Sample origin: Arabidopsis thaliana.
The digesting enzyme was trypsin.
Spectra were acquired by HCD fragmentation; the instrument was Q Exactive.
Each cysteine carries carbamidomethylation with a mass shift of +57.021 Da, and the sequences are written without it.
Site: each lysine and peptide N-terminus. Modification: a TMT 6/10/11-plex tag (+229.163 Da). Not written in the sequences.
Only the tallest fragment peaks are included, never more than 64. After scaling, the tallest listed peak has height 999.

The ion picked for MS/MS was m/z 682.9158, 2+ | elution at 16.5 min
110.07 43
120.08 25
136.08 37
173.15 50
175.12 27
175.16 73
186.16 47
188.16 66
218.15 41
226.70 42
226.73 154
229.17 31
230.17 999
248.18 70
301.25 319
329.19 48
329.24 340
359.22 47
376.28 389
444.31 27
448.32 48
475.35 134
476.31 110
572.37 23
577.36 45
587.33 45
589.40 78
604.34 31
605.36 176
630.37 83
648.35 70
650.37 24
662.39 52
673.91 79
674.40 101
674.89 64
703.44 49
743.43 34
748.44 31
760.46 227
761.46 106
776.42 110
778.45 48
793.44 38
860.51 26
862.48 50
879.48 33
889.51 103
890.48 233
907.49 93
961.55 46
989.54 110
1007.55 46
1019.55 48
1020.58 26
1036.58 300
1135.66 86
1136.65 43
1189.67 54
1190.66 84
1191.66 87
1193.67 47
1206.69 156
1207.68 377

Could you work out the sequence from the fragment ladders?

Precursor (2+) at m/z 682.9158: neutral mass 1363.817 Da.

We read the y series from the C-terminus, starting from water plus a proton (19.018):
y1 376.28: +357.26 = K(+229.16)
y2 475.35: +99.07 = V
y3 589.40: +114.05 = N
y4 703.44: +114.04 = N
y5 760.46: +57.02 = G
y6 889.51: +129.05 = E
y7 1036.58: +147.07 = F
Subtracting the last y ion from MH+: 328.24 = V with the terminal +229.16

Beginning at a proton (1.007), read the b ions from the N-terminus:
b1 329.24: +328.23 = V with the terminal +229.16
b3 605.36: +276.12 = a gap that may be E + F (this step gives no order)
b4 662.39: +57.03 = G
b5 776.42: +114.03 = N
b6 890.48: +114.06 = N
b7 989.54: +99.06 = V
Beyond the last b ion, up to the whole peptide (MH+, less water): 357.27 = K(+229.16)

Peptide: VFEGNNVK | calculated mass: 1363.787 Da.

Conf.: 0.99
Ions assigned:
120.08 immonium F
230.17 whole tag
301.25 a1
329.24 b1
376.28 y1
448.32 a2
475.35 y2
572.37 y3-NH3
577.36 a3
589.40 y3
605.36 b3
662.39 b4
673.91 precursor-H2O 2+
674.40 precursor-NH3 2+
674.89 precursor-NH3 2+ isotope
703.44 y4
748.44 a5
760.46 y5
761.46 y5 isotope
776.42 b5
862.48 a6
889.51 y6
890.48 b6
961.55 a7
989.54 b7
1019.55 y7-NH3
1036.58 y7